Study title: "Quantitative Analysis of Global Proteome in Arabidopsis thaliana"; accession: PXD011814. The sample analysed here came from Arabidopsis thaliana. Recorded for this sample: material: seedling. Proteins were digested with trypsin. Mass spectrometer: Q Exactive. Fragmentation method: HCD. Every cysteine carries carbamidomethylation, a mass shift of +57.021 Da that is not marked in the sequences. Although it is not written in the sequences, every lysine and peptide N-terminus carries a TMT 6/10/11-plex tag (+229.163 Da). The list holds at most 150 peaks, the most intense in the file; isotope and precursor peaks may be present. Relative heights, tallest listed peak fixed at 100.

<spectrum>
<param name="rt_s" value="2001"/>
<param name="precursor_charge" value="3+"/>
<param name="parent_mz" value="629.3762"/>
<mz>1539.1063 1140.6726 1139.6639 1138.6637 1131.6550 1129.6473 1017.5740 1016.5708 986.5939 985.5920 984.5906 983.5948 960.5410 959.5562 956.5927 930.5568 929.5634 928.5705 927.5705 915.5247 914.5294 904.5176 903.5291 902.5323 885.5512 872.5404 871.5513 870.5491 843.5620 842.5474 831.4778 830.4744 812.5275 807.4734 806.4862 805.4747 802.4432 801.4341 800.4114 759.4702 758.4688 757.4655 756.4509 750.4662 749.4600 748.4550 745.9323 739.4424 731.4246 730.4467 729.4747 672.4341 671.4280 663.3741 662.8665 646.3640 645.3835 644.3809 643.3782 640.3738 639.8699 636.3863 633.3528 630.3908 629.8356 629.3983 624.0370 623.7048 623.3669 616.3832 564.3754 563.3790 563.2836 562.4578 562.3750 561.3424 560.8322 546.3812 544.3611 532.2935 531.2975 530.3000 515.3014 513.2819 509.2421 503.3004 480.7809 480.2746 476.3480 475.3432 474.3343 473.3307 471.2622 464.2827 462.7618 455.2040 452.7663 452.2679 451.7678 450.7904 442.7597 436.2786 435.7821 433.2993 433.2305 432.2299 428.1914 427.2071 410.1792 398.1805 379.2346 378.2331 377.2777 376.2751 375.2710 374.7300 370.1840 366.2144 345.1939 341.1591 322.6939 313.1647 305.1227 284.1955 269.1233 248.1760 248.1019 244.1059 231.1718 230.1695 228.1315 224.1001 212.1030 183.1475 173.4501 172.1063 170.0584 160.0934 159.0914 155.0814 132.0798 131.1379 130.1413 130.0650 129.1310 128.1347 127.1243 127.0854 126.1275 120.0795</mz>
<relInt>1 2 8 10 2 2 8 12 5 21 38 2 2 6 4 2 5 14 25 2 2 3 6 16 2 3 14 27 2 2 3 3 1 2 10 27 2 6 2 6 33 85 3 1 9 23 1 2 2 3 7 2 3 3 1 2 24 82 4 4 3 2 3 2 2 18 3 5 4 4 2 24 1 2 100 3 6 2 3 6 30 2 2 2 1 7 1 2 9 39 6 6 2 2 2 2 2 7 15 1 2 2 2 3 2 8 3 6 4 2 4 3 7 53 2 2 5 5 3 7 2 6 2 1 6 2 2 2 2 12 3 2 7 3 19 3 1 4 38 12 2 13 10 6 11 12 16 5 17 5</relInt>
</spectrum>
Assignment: DSVLLLGGPGWSVK
Assignment confidence: 0.99
Modified residues: only the fixed ones | Chemical formula: C82[13C]8H146N18[15N]2O23 | Precursor error: -0.6 ppm | Backbone bonds with an ion: 13 of 13 | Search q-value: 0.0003
Interpreted peaks: 376.28 -> y1; 475.34 -> y2; 562.38 -> y3; 748.46 -> y4; 374.73 -> y4²⁺; 805.47 -> y5; 902.53 -> y6; 451.77 -> y6²⁺; 959.56 -> y7; 480.27 -> y7²⁺; 1016.57 -> y8; 1129.65 -> y9; 345.19 -> b1; 432.23 -> b2; 531.30 -> b3; 644.38 -> b4; 757.47 -> b5; 870.55 -> b6; 927.57 -> b7; 984.59 -> b8; 1138.66 -> b10; 544.36 -> y3-H2O; 730.45 -> y4-H2O; 731.42 -> y4-NH3; 366.21 -> y4-NH3²⁺; 442.76 -> y6-H2O²⁺; 513.28 -> b3-H2O; 503.30 -> a3; 616.38 -> a4; 729.47 -> a5; 842.55 -> a6; 956.59 -> a8; 623.37 -> precursor-H2O³⁺; 623.70 -> precursor-NH3³⁺; 127.09 -> internal-GP-CO; 155.08 -> internal-GP; 212.10 -> internal-GGP; 228.13 -> internal-LGG; 244.11 -> internal-GW; 269.12 -> internal-GGPG; 284.20 -> internal-LLG; 341.16 -> internal-PGW; 398.18 -> internal-GPGW; 428.19 -> internal-PGWS; 159.09 -> imm W; 230.17 -> cleaved tag; 126.13 -> reporter ion; 127.12 -> reporter ion; 128.13 -> reporter ion; 129.13 -> reporter ion; 130.14 -> reporter ion; 131.14 -> reporter ion; 160.09 -> imm W M+1; 231.17 -> cleaved tag M+1; 377.28 -> y1 M+1; 433.23 -> b2 M+1; 452.27 -> y6²⁺ M+1; 452.77 -> y6²⁺ M+2; 476.35 -> y2 M+1; 480.78 -> y7²⁺ M+1; 563.38 -> y3 M+1; 624.04 -> precursor-NH3³⁺ M+1; 645.38 -> b4 M+1; 749.46 -> y4 M+1; 750.47 -> y4 M+2; 758.47 -> b5 M+1; 759.47 -> b5 M+2; 871.55 -> b6 M+1; 903.53 -> y6 M+1; 928.57 -> b7 M+1; 985.59 -> b8 M+1; 986.59 -> b8 M+2; 1017.57 -> y8 M+1; 1139.66 -> b10 M+1; 1140.67 -> b10 M+2